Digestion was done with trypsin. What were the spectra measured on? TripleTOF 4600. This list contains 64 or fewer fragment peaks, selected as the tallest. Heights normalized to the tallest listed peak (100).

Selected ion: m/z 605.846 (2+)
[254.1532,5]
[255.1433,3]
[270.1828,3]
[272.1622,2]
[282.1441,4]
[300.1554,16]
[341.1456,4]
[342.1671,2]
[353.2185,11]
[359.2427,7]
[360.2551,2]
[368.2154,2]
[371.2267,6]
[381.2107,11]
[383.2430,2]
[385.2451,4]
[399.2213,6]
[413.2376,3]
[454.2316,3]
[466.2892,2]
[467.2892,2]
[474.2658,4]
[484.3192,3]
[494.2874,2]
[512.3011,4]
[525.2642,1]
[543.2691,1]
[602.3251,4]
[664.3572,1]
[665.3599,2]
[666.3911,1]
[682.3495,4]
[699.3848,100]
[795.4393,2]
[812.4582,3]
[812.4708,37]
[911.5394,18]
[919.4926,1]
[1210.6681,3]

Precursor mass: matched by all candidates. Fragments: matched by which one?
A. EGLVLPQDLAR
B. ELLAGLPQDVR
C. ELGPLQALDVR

The answer is A, EGLVLPQDLAR.

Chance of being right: 0.99
Peak identities: 270.1828 internal GLV, 272.1622 a3+, 282.1441 b3-H2O+, 300.1554 b3+, 341.1456 internal PQD, 359.2427 y3+, 371.2267 a4+, 381.2107 b4-H2O+, 399.2213 b4+, 454.2316 internal LPQD, 474.2658 y4+, 512.3011 b5+, 525.2642 internal PQDLA, 602.3251 y5+, 682.3495 y6-NH3+, 699.3848 y6+, 795.4393 y7-NH3+, 812.4582 y7+, 911.5394 y8+